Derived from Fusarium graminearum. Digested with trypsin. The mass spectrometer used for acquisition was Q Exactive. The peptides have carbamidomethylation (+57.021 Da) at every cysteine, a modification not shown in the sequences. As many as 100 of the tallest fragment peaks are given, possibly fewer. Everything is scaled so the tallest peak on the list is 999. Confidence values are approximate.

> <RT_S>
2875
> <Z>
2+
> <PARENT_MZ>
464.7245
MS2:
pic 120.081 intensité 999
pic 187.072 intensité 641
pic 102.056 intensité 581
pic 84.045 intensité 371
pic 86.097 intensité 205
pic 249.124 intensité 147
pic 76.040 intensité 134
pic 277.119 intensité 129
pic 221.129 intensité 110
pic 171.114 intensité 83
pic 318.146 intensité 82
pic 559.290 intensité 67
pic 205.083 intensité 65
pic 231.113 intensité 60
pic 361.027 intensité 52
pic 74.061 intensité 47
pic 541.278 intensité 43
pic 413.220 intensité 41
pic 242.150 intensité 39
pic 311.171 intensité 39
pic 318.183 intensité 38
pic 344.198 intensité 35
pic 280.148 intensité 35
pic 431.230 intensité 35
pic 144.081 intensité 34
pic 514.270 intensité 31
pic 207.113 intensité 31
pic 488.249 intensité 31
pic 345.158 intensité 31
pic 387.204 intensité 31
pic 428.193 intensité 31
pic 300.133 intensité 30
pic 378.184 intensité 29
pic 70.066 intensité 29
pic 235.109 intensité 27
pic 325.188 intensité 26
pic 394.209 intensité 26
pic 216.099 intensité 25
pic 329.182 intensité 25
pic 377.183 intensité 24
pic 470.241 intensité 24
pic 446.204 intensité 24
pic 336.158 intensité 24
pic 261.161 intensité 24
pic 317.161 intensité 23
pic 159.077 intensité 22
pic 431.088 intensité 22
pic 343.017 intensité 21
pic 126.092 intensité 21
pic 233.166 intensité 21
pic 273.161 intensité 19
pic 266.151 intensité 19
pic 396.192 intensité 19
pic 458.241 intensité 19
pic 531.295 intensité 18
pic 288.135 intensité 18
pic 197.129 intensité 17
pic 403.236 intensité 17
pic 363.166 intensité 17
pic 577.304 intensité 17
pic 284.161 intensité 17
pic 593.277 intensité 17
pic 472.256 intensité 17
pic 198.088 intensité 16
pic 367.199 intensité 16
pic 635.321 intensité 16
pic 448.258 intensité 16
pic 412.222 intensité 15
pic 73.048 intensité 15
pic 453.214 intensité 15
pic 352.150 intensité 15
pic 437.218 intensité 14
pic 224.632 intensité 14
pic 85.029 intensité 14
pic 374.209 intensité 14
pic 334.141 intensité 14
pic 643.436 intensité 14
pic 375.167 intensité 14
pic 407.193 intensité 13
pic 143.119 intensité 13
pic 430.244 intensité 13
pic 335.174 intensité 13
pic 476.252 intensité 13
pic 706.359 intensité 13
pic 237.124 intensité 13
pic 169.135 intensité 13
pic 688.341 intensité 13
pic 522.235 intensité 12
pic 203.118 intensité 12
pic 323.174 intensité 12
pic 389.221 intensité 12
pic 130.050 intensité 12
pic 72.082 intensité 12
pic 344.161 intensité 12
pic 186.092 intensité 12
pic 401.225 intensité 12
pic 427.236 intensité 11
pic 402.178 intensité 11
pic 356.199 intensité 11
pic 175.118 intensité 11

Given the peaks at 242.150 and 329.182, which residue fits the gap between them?
A gap of 87.032 fits serine (S), residue mass 87.032.

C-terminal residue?
That is glycine (G).

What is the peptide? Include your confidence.
#1 LGASFTFEG (0.99)

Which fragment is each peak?
76.040 y1
205.083 y2
352.150 y3
171.114 b2
242.150 b3
329.182 b4
476.252 b5
577.304 b6
187.072 y2-H2O
334.141 y3-H2O
311.171 b4-H2O
458.241 b5-H2O
559.290 b6-H2O
706.359 b7-H2O
143.119 a2
448.258 a5
159.077 internal-AS
198.088 internal-GAS-H2O
207.113 internal-SF-CO
216.099 internal-GAS
221.129 internal-FT-CO
231.113 internal-FT-H2O
235.109 internal-SF
249.124 internal-FT
277.119 internal-FE
318.146 internal-SFT-H2O
336.158 internal-SFT
363.166 internal-GASF
378.184 internal-FTF-H2O
396.192 internal-FTF
407.193 internal-ASFT
74.061 imm(T)
84.045 imm(E-H2O)
86.097 imm(L/I)
102.056 imm(E)
120.081 imm(F)

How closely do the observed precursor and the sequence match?
The mass error is +0.7 ppm, as the calculated m/z is 464.7242.

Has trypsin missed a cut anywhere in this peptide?
Count: 0.